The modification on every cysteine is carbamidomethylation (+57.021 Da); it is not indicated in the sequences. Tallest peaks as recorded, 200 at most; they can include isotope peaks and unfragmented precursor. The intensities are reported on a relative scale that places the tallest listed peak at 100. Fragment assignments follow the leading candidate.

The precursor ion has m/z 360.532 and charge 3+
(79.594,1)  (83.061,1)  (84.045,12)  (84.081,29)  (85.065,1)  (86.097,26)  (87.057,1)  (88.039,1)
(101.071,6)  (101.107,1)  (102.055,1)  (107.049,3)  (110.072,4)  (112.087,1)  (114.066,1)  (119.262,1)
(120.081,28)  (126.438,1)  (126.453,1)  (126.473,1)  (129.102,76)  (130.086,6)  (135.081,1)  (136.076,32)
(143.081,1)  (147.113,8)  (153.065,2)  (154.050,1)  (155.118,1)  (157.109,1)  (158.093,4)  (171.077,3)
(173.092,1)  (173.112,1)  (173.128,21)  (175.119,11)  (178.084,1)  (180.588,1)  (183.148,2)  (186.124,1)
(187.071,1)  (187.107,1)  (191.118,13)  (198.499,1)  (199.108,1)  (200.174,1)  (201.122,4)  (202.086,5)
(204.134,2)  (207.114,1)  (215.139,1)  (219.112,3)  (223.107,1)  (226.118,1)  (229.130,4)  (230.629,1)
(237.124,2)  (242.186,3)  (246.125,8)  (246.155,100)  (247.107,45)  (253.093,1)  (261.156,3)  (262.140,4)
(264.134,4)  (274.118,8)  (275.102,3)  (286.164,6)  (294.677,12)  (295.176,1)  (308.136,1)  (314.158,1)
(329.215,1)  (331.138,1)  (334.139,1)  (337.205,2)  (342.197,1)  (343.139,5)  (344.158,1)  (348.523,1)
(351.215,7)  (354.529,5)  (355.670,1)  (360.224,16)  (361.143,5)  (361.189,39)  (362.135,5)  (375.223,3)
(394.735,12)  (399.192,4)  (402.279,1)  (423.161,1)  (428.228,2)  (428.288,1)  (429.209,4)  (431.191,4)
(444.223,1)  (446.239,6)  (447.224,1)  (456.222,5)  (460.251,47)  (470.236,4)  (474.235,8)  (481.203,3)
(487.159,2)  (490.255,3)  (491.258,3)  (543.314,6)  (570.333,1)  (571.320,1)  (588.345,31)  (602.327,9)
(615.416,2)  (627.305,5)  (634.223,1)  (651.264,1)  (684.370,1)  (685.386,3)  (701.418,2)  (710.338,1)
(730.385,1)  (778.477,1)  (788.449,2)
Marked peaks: 175.119 y1 +R, 246.155 y2 +A, 460.251 y4 +VD, 230.629 y4++, 588.345 y5 +K, 294.677 y5++, 351.215 y6++ +L, 394.735 y7++ +S, 157.109 y1-H2O, 158.093 y1-NH3, 229.130 y2-NH3, 344.158 y3-NH3, 570.333 y5-H2O, 571.320 y5-NH3, 286.164 y5-NH3++, 274.118 b2-H2O, 275.102 b2-NH3, 362.135 b3-NH3, 474.235 b4-H2O, 602.327 b5-H2O, 101.071 a1, 264.134 a2, 354.529 p-H2O+++, 173.128 int(SL-CO), 187.071 int(DA), 201.122 int(SL), 242.186 int(LK), 329.215 int(SLK), 428.288 int(SLKV), 84.045 Imm-Q-NH3, 84.081 Imm-K-NH3, 86.097 Imm-L/I, 88.039 Imm-D, 101.107 Imm-K, 112.087 Imm-R-NH3, 136.076 Imm-Y, 295.176 y5++ 13C
Best hit: QYSLKVDAR
Certainty: 0.99
Chemical formula: C47H78N14O15 | Bond coverage: 6 of 8 | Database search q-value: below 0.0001 | Protein match: APP protein (app, Q50JB7) | Location: 107-115 | Taxon: Sordaria macrospora | Order not fixed by the main ion series: Q1-Y2, V6-D7

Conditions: The sample originates from Sordaria macrospora. Sample conditions: strain: R19027 (wild type); genotype: wild type; genome: PRJNA391581; material: mycelium; time: 7 days; medium: BMM liquid medium; method: trypsin digestion, pH 8. Proteolysis: trypsin.